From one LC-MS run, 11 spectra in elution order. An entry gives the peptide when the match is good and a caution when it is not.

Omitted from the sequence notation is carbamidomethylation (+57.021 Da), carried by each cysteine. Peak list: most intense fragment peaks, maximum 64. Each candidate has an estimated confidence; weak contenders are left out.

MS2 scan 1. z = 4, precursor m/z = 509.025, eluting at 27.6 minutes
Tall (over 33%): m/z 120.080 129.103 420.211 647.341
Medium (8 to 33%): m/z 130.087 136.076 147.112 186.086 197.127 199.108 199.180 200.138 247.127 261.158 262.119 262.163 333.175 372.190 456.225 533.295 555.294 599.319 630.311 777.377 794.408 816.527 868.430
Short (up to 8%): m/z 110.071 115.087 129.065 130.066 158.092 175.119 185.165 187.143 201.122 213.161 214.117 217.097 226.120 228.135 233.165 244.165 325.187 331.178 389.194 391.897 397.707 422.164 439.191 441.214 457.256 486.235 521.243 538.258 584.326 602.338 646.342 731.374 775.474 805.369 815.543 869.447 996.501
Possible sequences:
  VNNAGVANALIQHEW(ox)RPK (40%)
Peaks accounted for:
  110.071 imm H
  129.103 y1-H2O
  130.087 y1-NH3
  147.112 y1
  214.117 b2
  244.165 y2
  439.191 b5-NH3
  456.225 b5
  538.258 b6-NH3
  555.294 b6
  584.326 y4-H2O
  602.338 y4
  731.374 y5
  868.430 y6
  996.501 y7

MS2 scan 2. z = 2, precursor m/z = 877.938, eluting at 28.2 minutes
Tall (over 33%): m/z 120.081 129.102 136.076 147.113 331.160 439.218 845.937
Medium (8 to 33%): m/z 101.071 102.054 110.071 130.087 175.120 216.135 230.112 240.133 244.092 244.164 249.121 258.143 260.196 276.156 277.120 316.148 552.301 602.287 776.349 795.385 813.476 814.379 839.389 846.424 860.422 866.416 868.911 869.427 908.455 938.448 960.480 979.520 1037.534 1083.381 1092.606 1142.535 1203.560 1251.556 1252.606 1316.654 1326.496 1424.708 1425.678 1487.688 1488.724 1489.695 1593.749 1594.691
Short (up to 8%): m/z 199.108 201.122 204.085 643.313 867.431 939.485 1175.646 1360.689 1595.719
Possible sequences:
  KSN(deam)GQM(ox)LAINEIYEK (98%)
Backbone bonds with an ion: 10 of 14; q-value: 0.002
Peaks accounted for:
  101.071 imm Q
  102.054 imm E
  129.102 y1-H2O
  130.087 y1-NH3
  136.076 imm Y
  147.113 y1
  199.108 b2-NH3
  216.135 b2
  244.092 int NE
  258.143 y2-H2O
  276.156 y2
  331.160 b3
  439.218 y3
  552.301 y4
  602.287 b11++
  776.349 b7
  795.385 y6
  845.937 parent-CH4SO++
  869.427 parent-NH3++
  908.455 y7
  960.480 b9
  979.520 y8
  1092.606 y9
  1203.560 b11
  1316.654 b12
  1424.708 y12

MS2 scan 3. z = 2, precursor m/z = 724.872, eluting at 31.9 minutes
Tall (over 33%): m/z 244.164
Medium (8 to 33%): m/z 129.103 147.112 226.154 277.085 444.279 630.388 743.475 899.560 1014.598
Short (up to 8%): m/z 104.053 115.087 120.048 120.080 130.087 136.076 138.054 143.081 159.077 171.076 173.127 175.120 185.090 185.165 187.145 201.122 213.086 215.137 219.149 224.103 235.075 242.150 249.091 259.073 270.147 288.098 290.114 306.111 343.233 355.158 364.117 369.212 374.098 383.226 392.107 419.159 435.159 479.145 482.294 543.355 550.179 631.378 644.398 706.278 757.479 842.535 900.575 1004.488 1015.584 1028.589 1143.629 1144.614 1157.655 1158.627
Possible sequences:
  ASM(ox)EN(deam)GVLSVTVPK (99%)
Backbone bonds with an ion: 12 of 13; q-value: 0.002
Peaks accounted for:
  104.053 imm M
  129.103 y1-H2O
  130.087 y1-NH3
  147.112 y1
  159.077 b2
  173.127 int LS-CO
  201.122 int LS
  226.154 y2-H2O
  235.075 int SM(ox)
  244.164 y2
  249.091 int M(ox)E-CO
  259.073 int M(ox)E-H2O
  277.085 int M(ox)E
  288.098 b3-H2O
  306.111 b3
  343.233 y3
  364.117 int SM(ox)E
  435.159 b4
  444.279 y4
  479.145 int SM(ox)EN(deam)
  543.355 y5
  550.179 b5
  630.388 y6
  706.278 b7
  743.475 y7
  842.535 y8
  899.560 y9
  1014.598 y10
  1143.629 y11

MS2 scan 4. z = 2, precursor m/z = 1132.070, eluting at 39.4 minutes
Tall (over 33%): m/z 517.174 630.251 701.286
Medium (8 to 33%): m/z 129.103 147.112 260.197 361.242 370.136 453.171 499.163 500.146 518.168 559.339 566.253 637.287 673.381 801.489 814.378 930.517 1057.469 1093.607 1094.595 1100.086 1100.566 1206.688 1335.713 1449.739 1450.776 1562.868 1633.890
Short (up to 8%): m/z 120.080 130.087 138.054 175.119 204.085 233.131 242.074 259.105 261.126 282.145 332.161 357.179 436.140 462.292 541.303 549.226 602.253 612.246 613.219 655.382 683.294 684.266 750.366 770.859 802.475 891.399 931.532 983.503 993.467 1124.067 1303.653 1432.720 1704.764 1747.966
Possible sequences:
  SN(-nh3)GQM(ox)LAINEIYEKNPTTIK (40%)
  SNGQ(-nh3)M(ox)LAINEIYEKNPTTIK (30%)
Same sequence; the site is what is uncertain.
Peaks accounted for, assuming the first:
  129.103 y1-H2O
  130.087 y1-NH3
  147.112 y1
  233.131 int M(ox)L-CO
  242.074 b3
  260.197 y2
  261.126 int M(ox)L
  332.161 int M(ox)LA
  357.179 int INE
  361.242 y3
  370.136 b4
  453.171 b5-CH4SO
  462.292 y4
  499.163 b5-H2O
  500.146 b5-NH3
  517.174 b5
  559.339 y5
  566.253 b6-CH4SO
  612.246 b6-H2O
  613.219 b6-NH3
  630.251 b6
  655.382 y6-H2O
  673.381 y6
  683.294 b7-H2O
  684.266 b7-NH3
  701.286 b7
  801.489 y7
  814.378 b8
  930.517 y8
  993.467 b18-H2O++
  1057.469 b10
  1093.607 y9
  1206.688 y10
  1335.713 y11
  1432.720 y12-NH3
  1449.739 y12
  1562.868 y13
  1633.890 y14
  1704.764 b15

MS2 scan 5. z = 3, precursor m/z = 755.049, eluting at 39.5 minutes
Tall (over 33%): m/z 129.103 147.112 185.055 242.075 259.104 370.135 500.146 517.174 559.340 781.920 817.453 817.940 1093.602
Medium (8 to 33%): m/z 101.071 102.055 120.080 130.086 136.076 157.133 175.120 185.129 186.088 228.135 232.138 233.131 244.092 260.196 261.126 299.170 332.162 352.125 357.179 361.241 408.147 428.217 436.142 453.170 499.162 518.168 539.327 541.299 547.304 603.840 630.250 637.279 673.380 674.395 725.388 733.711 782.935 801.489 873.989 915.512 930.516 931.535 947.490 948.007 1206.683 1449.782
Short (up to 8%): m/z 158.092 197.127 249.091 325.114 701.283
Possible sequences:
  SN(-nh3)GQM(ox)LAINEIYEKNPTTIK (70%)
Peaks accounted for:
  101.071 imm Q
  102.055 imm E
  129.103 y1-H2O
  130.086 y1-NH3
  136.076 imm Y
  147.112 y1
  157.133 int LA-CO
  158.092 int GQ-CO
  185.055 b2
  185.129 int LA
  186.088 int GQ
  228.135 int IN
  233.131 int M(ox)L-CO
  242.075 b3
  244.092 int NE
  260.196 y2
  261.126 int M(ox)L
  299.170 int AIN
  332.162 int M(ox)LA
  352.125 b4-H2O
  357.179 int INE
  361.241 y3
  370.135 b4
  453.170 b5-CH4SO
  499.162 b5-H2O
  500.146 b5-NH3
  517.174 b5
  547.304 y9++
  559.340 y5
  603.840 y10++
  630.250 b6
  673.380 y6
  701.283 b7
  725.388 y12++
  733.711 parent-CH4SO+++
  781.920 y13++
  801.489 y7
  817.453 y14++
  873.989 y15++
  930.516 y8
  947.490 y16++
  1093.602 y9
  1206.683 y10
  1449.782 y12

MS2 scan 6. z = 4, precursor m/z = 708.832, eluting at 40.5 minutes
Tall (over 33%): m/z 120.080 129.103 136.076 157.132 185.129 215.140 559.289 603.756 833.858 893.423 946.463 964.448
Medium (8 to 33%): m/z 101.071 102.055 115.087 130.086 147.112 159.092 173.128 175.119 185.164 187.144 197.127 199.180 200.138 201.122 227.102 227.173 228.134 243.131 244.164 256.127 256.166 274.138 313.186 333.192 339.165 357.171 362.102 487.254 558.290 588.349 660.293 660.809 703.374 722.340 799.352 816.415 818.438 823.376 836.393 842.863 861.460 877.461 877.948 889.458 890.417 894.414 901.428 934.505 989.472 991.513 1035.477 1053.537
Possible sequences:
  VGGTN(deam)HSHATQDLYDSIAAGNYPEWK (70%)
Peaks accounted for:
  101.071 imm Q
  102.055 imm E
  129.103 a2
  130.086 y1-NH3
  136.076 imm Y
  147.112 y1
  159.092 imm W
  256.166 int IAA
  313.186 int IAAG
  333.192 y2
  559.289 y4
  603.756 b12++
  660.293 b13++
  722.340 y5
  799.352 b15++
  833.858 b16-H2O++
  836.393 y6
  842.863 b16++
  890.417 b17-H2O++
  893.423 y7
  964.448 y8
  1035.477 y9

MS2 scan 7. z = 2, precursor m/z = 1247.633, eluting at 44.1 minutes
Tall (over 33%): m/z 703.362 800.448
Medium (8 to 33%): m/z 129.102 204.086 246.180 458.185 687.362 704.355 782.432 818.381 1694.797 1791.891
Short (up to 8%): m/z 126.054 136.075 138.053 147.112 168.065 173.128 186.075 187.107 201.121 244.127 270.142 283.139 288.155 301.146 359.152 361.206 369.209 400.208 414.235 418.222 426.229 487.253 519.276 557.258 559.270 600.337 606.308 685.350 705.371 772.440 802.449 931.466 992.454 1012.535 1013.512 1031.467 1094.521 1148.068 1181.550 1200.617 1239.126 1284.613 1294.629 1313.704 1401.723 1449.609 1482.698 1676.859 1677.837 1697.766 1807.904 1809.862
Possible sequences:
  SISVGDKLPDSTLSYLDPSTGDVK (99%)
Backbone bonds with an ion: 18 of 23; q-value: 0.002; Taxon: Arabidopsis thaliana
Peaks accounted for:
  129.102 y1-H2O
  136.075 imm Y
  147.112 y1
  173.128 a2
  187.107 int SV
  201.121 b2
  244.127 int DK
  246.180 y2
  270.142 b3-H2O
  288.155 b3
  301.146 int GDK
  359.152 int SVGD
  361.206 y3
  369.209 b4-H2O
  414.235 int GDKL
  418.222 y4
  426.229 b5-H2O
  458.185 int PSTGD
  519.276 y5
  557.258 int PSTGDV
  559.270 b6
  606.308 y6
  685.350 y7-H2O
  687.362 b7
  703.362 y7
  782.432 b8-H2O
  800.448 b8
  818.381 y8
  931.466 y9
  1012.535 b10
  1094.521 y10
  1181.550 y11
  1200.617 b12
  1239.126 parent-NH3++
  1294.629 y12
  1313.704 b13
  1482.698 y14
  1676.859 b16
  1694.797 y16
  1791.891 b17
  1807.904 y17

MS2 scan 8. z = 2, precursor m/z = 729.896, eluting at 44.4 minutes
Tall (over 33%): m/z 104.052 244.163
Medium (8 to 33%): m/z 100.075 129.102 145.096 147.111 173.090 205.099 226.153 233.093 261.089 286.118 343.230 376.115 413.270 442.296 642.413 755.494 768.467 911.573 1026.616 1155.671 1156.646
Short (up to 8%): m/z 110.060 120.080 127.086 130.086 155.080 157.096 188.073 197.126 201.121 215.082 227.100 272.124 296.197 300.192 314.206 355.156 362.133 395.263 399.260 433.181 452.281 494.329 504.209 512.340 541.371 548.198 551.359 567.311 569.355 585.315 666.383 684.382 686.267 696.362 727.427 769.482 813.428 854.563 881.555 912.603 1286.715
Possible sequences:
  ATMEN(deam)GVLTVVVPK (99%)
Backbone bonds with an ion: 12 of 13; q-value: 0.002
Peaks accounted for:
  104.052 imm M
  129.102 y1-H2O
  130.086 y1-NH3
  145.096 a2
  147.111 y1
  155.080 b2-H2O
  157.096 int GV
  173.090 b2
  197.126 int VP
  201.121 int TV
  205.099 int TM-CO
  215.082 int TM-H2O
  226.153 y2-H2O
  233.093 int TM
  244.163 y2
  261.089 int ME
  272.124 int N(deam)GV
  286.118 b3-H2O
  300.192 int TVV
  314.206 int VLT
  343.230 y3
  362.133 int TME
  376.115 int MEN(deam)
  395.263 int VVVP
  413.270 int VLTV
  433.181 b4
  442.296 y4
  541.371 y5
  548.198 b5
  642.413 y6
  686.267 b7-H2O
  755.494 y7
  854.563 y8
  911.573 y9
  1026.616 y10
  1155.671 y11
  1286.715 y12

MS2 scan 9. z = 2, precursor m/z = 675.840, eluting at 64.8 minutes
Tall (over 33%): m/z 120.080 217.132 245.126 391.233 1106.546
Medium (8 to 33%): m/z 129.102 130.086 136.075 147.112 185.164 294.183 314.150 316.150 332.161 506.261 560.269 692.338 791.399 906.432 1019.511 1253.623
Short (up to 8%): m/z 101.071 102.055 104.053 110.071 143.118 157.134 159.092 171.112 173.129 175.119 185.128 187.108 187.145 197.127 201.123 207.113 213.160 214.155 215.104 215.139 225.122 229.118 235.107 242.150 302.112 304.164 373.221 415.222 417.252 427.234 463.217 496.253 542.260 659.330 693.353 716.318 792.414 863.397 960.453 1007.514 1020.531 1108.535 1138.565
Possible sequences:
  PFSLDVWDPFK (99%)
Backbone bonds with an ion: 10 of 10; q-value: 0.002
Peaks accounted for:
  120.080 imm F
  129.102 y1-H2O
  130.086 y1-NH3
  147.112 y1
  159.092 imm W
  173.129 int SL-CO
  187.108 int DV-CO
  201.123 int SL
  207.113 int FS-CO
  215.104 int DV
  217.132 a2
  229.118 int LD
  235.107 int FS
  245.126 b2
  294.183 y2
  302.112 int WD
  304.164 a3
  314.150 b3-H2O
  316.150 int SLD
  332.161 b3
  373.221 y3-H2O
  391.233 y3
  427.234 b4-H2O
  463.217 int FSLD
  506.261 y4
  542.260 b5-H2O
  560.269 b5
  659.330 b6
  692.338 y5
  791.399 y6
  906.432 y7
  960.453 b8
  1019.511 y8
  1106.546 y9
  1253.623 y10

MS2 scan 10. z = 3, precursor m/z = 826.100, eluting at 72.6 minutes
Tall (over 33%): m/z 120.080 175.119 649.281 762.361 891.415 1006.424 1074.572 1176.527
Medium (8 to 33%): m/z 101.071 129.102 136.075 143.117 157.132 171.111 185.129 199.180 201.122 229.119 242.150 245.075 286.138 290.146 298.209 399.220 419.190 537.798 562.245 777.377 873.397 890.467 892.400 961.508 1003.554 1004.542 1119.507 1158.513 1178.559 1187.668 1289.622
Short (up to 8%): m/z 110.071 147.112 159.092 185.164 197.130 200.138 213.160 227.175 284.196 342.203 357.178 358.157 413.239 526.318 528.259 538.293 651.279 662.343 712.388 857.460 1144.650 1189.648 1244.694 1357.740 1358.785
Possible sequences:
  YKELQDIIAILGLDELSE(me)EDR (85%)
Backbone bonds with an ion: 16 of 20; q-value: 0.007; Taxon: Arabidopsis thaliana
Peaks accounted for:
  101.071 imm Q
  136.075 imm Y
  143.117 int LG-CO
  157.132 int IA-CO
  171.111 int LG
  175.119 y1
  185.129 int IA
  199.180 int II-CO
  201.122 int LS
  227.175 int II
  229.119 int DI
  242.150 int LQ
  245.075 int DE
  284.196 int ILG
  286.138 int GLD
  290.146 y2
  342.203 int DII
  357.178 int LQD
  413.239 int DIIA
  419.190 y3
  537.798 b9++
  562.245 y4
  649.281 y5
  662.343 b5
  762.361 y6
  777.377 b6
  873.397 y7-H2O
  890.467 b7
  891.415 y7
  1003.554 b8
  1006.424 y8
  1074.572 b9
  1119.507 y9
  1158.513 y10-H2O
  1176.527 y10
  1187.668 b10
  1289.622 y11

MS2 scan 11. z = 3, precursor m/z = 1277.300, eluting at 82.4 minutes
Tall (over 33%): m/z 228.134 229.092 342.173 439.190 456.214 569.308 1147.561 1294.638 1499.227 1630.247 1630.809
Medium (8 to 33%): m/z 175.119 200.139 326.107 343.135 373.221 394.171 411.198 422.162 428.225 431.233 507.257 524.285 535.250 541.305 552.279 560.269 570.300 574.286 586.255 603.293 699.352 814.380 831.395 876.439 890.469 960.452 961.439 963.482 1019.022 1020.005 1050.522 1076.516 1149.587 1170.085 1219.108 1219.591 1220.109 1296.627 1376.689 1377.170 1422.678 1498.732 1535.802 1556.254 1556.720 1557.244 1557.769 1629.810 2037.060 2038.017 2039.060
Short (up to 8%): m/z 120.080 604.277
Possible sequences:
  INNNIFDPFSLDVWDPFKELQFPSSSSSAIANAR as its M+3 isotope (99%)
Backbone bonds with an ion: 19 of 33; Taxon: Arabidopsis thaliana
Peaks accounted for:
  120.080 imm F
  175.119 y1
  200.139 a2
  228.134 b2
  229.092 int NN
  342.173 b3
  343.135 int NNN
  373.221 int PFK
  428.225 a4
  431.233 y4
  439.190 b4-NH3
  456.214 b4
  541.305 a5
  552.279 b5-NH3
  560.269 int PFSLD
  569.308 b5
  574.286 y12++
  699.352 b6-NH3
  814.380 b7-NH3
  831.395 b7
  876.439 y9
  963.482 y10
  1019.022 y19++
  1050.522 y11
  1076.516 y20++
  1147.561 y12
  1219.108 y22++
  1294.638 y13
  1376.689 y25++
  1422.678 y14
  1498.732 y27++
  1499.227 y27++ iso1
  1535.802 y15
  1556.254 y28++
  1629.810 y29++
  2037.060 y19

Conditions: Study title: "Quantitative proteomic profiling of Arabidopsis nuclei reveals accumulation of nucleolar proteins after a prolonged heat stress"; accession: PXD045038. The sample was sourced from Arabidopsis thaliana. The study asks how heat stress changes the nuclear proteome of Arabidopsis seedlings. Nuclei were isolated from 15-day-old Col-0 seedlings at 22 °C, after 37 °C for 4 h or 24 h, and after 24 h recovery at 22 °C, with three biological replicates each, and analysed by label-free quantification. The sample: strain: Col-0; material: seedling nuclei; time: 15-day-old seedlings; medium: MS medium with 1% sucrose; extract: nuclear protein extract. The sample was digested using trypsin. The peptides were measured on Q Exactive Plus.